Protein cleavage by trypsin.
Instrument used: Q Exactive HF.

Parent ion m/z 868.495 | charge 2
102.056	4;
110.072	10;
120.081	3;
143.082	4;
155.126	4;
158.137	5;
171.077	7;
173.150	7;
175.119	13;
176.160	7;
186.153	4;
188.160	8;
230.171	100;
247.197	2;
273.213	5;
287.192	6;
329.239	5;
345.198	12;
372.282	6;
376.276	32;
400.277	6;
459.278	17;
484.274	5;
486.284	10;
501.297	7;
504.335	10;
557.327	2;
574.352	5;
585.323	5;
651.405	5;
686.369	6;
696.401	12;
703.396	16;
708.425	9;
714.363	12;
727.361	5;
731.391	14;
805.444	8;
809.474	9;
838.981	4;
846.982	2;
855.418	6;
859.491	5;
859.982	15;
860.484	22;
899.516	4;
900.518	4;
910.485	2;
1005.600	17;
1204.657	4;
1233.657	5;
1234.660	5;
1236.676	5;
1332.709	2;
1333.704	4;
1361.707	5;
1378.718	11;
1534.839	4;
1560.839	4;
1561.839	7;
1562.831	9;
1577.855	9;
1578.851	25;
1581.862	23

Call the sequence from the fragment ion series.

Taking the precursor at m/z 868.495 with its charge of 2+, we get a neutral mass of 1734.975 Da.

Series: y; read from: C-terminus; start: water plus a proton (19.018):
y1 376.276: +357.258 = K(+229.16)
y2 504.335: +128.059 = Q
y3 651.405: +147.070 = F
y4 708.425: +57.020 = G
y5 809.474: +101.049 = T
y7 1005.600: +196.126 = a gap consistent with P + V
Remaining mass between the last y ion and MH+: 730.38 = a gap, not read here

b series, read from the N-terminus, beginning at a proton (1.007):
b1 345.198: +344.191 = D with the terminal +229.16
b2 501.297: +156.099 = R
b4 731.391: +230.094 = a gap consistent with E + T, or M + V

So far the sequence reads [TMT6plex]-DR[230.094][196.126]TGFQK[TMT6plex], with masses in place of the unread parts.

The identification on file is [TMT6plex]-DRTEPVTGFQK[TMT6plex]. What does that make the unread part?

230.094 Da is TE, whose residues add up to 230.090.
196.126 Da is PV, whose residues add up to 196.121.
Peptide mass: 1734.967 Da (calculated).

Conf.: 0.99
Fragment ions: 376.276 = y1, 504.335 = y2, 651.405 = y3, 708.425 = y4, 809.474 = y5, 1005.600 = y7, 696.401 = y10²⁺, 345.198 = b1, 501.297 = b2, 731.391 = b4, 484.274 = b2-NH3, 585.323 = b3-NH3, 714.363 = b4-NH3, 910.485 = b6-NH3, 574.352 = a3, 703.396 = a4, 859.491 = precursor-H2O²⁺, 859.982 = precursor-NH3²⁺, 102.056 = imm(E), 120.081 = imm(F), 230.171 = intact tag, 860.484 = precursor-NH3²⁺ iso1